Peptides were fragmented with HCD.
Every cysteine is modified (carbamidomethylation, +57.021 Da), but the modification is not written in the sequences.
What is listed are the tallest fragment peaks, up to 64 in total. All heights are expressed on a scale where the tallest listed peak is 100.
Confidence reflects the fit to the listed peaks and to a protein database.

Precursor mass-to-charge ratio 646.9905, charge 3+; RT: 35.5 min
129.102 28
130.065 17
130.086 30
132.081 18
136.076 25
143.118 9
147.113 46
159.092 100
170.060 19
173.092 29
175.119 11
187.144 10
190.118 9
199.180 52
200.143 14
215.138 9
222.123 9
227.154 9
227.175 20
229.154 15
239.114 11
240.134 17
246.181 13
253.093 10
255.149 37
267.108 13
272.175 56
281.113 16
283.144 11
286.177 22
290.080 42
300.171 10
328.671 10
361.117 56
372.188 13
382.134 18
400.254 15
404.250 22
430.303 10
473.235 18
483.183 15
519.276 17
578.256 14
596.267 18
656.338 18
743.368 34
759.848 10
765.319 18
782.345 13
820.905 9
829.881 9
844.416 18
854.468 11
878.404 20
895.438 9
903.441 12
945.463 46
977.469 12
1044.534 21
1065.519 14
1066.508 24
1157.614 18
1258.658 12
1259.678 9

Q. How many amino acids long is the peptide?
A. Number of residues: 17.

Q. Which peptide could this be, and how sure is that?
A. WLDEHTLVTTSHDASVK
Est. probability: 99%
Other possibilities: n/a

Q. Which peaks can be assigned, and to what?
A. y1-H2O 129.102 | y1-NH3 130.086 | y1 147.113 | imm W 159.092 | internal TL-CO 187.144 | internal TL 215.138 | y2-NH3 229.154 | internal HT 239.114 | y2 246.181 | internal HD 253.093 | internal EH 267.108 | a2 272.175 | b2 300.171 | y6^2+ 328.671 | y7^2+ 372.188 | internal DEH 382.134 | y4 404.250 | y9^2+ 473.235 | internal DEHT 483.183 | y5 519.276 | y6 656.338 | y7 743.368 | b6 782.345 | y8 844.416 | b7 895.438 | y9 945.463 | y10 1044.534 | y11 1157.614 | y12 1258.658

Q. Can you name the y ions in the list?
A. y1, y2, y4, y5, y6, y7, y8, y9, y10, y11 and y12.

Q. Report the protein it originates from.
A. WD repeat-containing protein 1 (WDR1, O75083), residues 584 to 600.

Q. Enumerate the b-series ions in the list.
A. b2, b6 and b7.